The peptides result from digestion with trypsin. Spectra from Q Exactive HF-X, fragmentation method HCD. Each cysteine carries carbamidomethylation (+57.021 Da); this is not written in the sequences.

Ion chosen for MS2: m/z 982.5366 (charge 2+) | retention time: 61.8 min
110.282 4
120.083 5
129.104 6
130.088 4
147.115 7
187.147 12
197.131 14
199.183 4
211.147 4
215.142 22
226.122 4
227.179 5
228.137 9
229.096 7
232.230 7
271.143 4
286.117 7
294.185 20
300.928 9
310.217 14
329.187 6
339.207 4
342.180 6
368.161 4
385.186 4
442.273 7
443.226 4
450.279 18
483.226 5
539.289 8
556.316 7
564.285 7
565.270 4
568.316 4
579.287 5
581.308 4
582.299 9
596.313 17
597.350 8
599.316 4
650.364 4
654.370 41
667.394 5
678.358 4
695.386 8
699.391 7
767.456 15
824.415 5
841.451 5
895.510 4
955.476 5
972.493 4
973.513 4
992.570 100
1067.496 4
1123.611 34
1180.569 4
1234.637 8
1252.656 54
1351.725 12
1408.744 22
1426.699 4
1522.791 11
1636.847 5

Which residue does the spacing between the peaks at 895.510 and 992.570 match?
The gap comes to 97.060. The residue that fits is proline (P), residue mass 97.053.

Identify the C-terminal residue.
K = lysine.

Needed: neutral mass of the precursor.
1963.059 Da. Working: subtract the proton mass 1.00728 from the m/z, then multiply by 2.

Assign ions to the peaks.
y1 147.115
y2 294.185
y4 450.279
y5 597.350
y6 654.370
y7 767.456
y8 895.510
y9 992.570
y10 1123.611
y11 1252.656
y12 1351.725
y13 1408.744
y14 1522.791
y15 1636.847
b2 215.142
b4 442.273
b5 556.316
b8 841.451
b9 972.493
y1-H2O 129.104
y1-NH3 130.088
y11-H2O 1234.637
b2-H2O 197.131
b3-H2O 310.217
b5-NH3 539.289
b6-NH3 596.313
b7-NH3 695.386
b9-NH3 955.476
a2 187.147
PQ internal 226.122
LN internal 228.137
NN internal 229.096
NGV internal 271.143
NNG internal 286.117
TLN internal 329.187
PQI internal 339.207
LNN internal 342.180
NNGV internal 385.186
immonium F 120.083

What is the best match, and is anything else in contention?
* ITLNNGVEMPQIGFGVFK 0.99

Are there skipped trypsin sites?
None were missed.

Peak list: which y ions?
y1, y2, y4, y5, y6, y7, y8, y9, y10, y11, y12, y13, y14 and y15.

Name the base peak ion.
That's y9 at m/z 992.570, in other words the last 9 residues (PQIGFGVFK), charge 1+.

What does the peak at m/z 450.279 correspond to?
That peak, m/z 450.279, is y4: the last 4 residues (GVFK), charge 1+.